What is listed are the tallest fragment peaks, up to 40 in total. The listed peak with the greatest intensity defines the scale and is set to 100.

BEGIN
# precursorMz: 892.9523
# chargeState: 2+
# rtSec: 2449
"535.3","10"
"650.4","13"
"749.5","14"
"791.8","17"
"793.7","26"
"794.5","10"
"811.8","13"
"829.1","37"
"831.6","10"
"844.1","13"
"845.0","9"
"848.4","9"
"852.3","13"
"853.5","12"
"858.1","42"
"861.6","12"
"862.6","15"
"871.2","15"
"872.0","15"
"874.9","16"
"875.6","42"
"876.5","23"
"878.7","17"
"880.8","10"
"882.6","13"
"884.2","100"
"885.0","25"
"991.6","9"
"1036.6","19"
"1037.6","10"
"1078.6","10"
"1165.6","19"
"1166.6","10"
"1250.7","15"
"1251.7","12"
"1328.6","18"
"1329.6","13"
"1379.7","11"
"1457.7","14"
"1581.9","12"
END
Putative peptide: KAKEYSSEITIESDGK
Est. probability: 99%
Molecular formula: C76H125N19O30
Calculated monoisotopic mass: 1783.8840 Da
Intensity explained: 52%
Bond coverage: 12 of 15
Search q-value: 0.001
Protein match: Phosphocarrier protein HPr (ptsH, O51507)
Organism: Borreliella burgdorferi
Assigned peaks: 535.3 [y5] | 749.5 [y7] | 793.7 [y14++] | 829.1 [y15++] | 862.6 [y8] | 884.2 [p-H2O++] | 991.6 [y9] | 1036.6 [b9] | 1037.6 [b9 iso1] | 1078.6 [y10] | 1165.6 [y11] | 1166.6 [y11 iso1] | 1250.7 [b11] | 1251.7 [b11 iso1] | 1328.6 [y12] | 1329.6 [y12 iso1] | 1379.7 [b12] | 1457.7 [y13] | 1581.9 [b14]

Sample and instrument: The origin of the sample is Borreliella burgdorferi. The sample: run type: fraction series; strain: B31-5A4; material: cell lysate; medium: BSK-II medium; extract: glycerol gradient 10-40% fraction; fraction: fraction 1. Protease for the digest: trypsin. Mass spectrometer LTQ Orbitrap Velos, fragmentation CID. Expect fragment mass errors of up to 0.5 m/z.